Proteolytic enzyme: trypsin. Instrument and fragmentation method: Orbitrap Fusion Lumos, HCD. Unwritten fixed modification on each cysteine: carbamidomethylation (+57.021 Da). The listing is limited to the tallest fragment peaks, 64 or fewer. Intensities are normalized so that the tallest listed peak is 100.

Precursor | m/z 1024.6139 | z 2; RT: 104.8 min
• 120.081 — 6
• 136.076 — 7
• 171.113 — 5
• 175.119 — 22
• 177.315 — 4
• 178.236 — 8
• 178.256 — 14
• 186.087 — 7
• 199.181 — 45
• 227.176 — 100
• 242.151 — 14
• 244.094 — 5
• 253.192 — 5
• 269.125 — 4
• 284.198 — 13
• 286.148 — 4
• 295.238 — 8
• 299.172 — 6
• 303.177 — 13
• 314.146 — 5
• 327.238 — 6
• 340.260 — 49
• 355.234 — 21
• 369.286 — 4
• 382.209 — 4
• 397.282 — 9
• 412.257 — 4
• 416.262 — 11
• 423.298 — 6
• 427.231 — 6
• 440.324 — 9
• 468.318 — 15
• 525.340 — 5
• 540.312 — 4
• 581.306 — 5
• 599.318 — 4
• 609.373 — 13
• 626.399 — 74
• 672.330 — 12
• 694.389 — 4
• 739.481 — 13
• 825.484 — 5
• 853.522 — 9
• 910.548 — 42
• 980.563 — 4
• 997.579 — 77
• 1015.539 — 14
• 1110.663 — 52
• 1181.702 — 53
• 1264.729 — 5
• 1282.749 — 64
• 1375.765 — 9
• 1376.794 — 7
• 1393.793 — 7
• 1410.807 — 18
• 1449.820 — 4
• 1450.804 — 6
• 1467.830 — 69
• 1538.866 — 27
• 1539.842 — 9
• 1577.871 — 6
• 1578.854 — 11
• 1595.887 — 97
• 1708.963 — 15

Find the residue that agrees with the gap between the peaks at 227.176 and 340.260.
A gap of 113.084 fits leucine or isoleucine (L/I), residue mass 113.084.

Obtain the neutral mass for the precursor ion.
2047.213 Da, which is the difference m/z − 1.00728 multiplied by 2.

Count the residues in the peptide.
It has 20 residues.

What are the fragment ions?
| m/z | ion |
|---|---|
| 175.12 | y1 +R |
| 303.18 | y2 +Q |
| 416.26 | y3 +L |
| 626.40 | y5 +PL |
| 739.48 | y6 +L |
| 853.52 | y7 +N |
| 910.55 | y8 +G |
| 997.58 | y9 +S |
| 1110.66 | y10 +L |
| 1181.70 | y11 +A |
| 1282.75 | y12 +T |
| 1410.81 | y13 +Q |
| 1467.83 | y14 +G |
| 1538.87 | y15 +A |
| 1595.89 | y16 +G |
| 1708.96 | y17 +I |
| 227.18 | b2 +IL |
| 340.26 | b3 +L |
| 286.15 | y2-NH3 |
| 609.37 | y5-NH3 |
| 1264.73 | y12-H2O |
| 1449.82 | y14-H2O |
| 1450.80 | y14-NH3 |
| 1577.87 | y16-H2O |
| 1578.85 | y16-NH3 |
| 199.18 | a2 |
| 171.11 | internal IG |
| 186.09 | internal GQ |
| 242.15 | internal LQ |
| 284.20 | internal LIG |
| 299.17 | internal IGAG |
| 314.15 | internal GAGQ |
| 355.23 | internal LLQ |
| 382.21 | internal GNLP |
| 397.28 | internal LLIG |

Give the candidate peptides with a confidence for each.
ILLIGAGQTALSGNLPLLQR
Probability: 0.99
Also possible: n/a